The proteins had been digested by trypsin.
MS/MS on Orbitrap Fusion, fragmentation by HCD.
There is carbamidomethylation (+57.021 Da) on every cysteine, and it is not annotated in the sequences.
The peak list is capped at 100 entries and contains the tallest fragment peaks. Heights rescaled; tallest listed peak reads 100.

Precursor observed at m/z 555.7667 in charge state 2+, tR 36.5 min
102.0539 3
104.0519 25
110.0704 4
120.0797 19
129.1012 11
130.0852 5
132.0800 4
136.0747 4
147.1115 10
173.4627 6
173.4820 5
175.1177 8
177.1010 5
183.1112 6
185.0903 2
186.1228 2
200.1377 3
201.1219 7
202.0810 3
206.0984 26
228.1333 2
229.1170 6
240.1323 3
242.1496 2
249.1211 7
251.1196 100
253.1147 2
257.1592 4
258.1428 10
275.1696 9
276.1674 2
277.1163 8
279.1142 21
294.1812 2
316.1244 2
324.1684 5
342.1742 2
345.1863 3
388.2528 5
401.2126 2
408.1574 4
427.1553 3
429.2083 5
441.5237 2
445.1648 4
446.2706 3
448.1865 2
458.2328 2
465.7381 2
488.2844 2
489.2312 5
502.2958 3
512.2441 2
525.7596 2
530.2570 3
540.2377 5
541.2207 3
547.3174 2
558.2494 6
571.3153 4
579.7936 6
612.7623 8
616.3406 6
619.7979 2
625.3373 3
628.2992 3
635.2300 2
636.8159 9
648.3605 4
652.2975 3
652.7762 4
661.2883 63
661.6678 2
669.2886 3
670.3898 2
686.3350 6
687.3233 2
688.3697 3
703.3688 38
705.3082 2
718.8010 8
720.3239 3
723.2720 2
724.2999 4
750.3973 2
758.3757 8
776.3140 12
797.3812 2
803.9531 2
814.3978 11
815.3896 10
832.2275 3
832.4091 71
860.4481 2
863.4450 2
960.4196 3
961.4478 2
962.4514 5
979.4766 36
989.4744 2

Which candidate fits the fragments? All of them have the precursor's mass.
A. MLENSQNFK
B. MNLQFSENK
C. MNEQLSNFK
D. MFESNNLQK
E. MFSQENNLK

Answer D: MFESNNLQK.

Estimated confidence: 0.99
Assigned peaks: 147.11 = y1, 275.17 = y2, 388.25 = y3, 502.30 = y4, 616.34 = y5, 703.37 = y6, 832.41 = y7, 979.48 = y8, 279.11 = b2, 408.16 = b3, 723.27 = b6, 129.10 = y1-H2O, 130.09 = y1-NH3, 258.14 = y2-NH3, 814.40 = y7-H2O, 815.39 = y7-NH3, 962.45 = y8-NH3, 251.12 = a2, 202.08 = int. SN, 228.13 = int. NL, 242.15 = int. LQ, 249.12 = int. FE-CO, 277.12 = int. FE, 316.12 = int. SNN, 342.17 = int. NNL, 429.21 = int. SNNL, 445.16 = int. ESNN, 102.05 = imm(E), 104.05 = imm(M), 120.08 = imm(F)
Probable second peptide in the scan: KAGGGSIVENTTTGITR, 3+, precursor 554.63. Ions: 175.12 = y1, 200.14 = b2, 257.16 = b3, 276.17 = y2, 446.27 = y4, 458.23 = b6, 547.32 = y5, 571.32 = b7, 648.36 = y6